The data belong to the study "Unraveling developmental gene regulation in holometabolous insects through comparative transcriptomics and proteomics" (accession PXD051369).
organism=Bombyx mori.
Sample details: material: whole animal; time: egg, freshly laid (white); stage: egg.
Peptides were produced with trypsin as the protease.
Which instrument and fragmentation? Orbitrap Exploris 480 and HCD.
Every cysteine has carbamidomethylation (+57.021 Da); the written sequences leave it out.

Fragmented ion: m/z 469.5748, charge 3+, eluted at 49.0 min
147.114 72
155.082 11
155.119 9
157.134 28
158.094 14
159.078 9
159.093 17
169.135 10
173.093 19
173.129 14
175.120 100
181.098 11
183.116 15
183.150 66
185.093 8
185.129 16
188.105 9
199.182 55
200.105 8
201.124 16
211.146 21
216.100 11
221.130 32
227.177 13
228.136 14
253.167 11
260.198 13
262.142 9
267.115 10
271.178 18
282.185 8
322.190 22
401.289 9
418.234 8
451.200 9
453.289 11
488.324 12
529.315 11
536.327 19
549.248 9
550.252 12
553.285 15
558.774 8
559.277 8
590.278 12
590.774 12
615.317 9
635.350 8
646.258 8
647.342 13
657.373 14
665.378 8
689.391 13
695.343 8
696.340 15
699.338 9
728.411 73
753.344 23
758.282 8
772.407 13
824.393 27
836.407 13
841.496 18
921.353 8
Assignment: ILNTEHEM(ox)YLK - firm
PTMs: oxidation on M8 | Molecular formula: C62H99N15O20S | Precursor mass error: +8.1 ppm | Explained intensity: 19% | Bond coverage: 5 of 10 | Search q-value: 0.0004 | Observed mass: 1405.703 Da | Order not fixed by the main ion series: N3-E5, E7-Y9
Assignments:
m/z 147.11: y_1
m/z 199.18: a_2
m/z 227.18: b_2
m/z 260.20: y_2
m/z 558.77: y_9-64^2+
m/z 559.28: y_9-64^2+ isotope
m/z 590.77: y_9^2+
m/z 699.34: y_5
m/z 772.41: y_6-64
m/z 836.41: y_6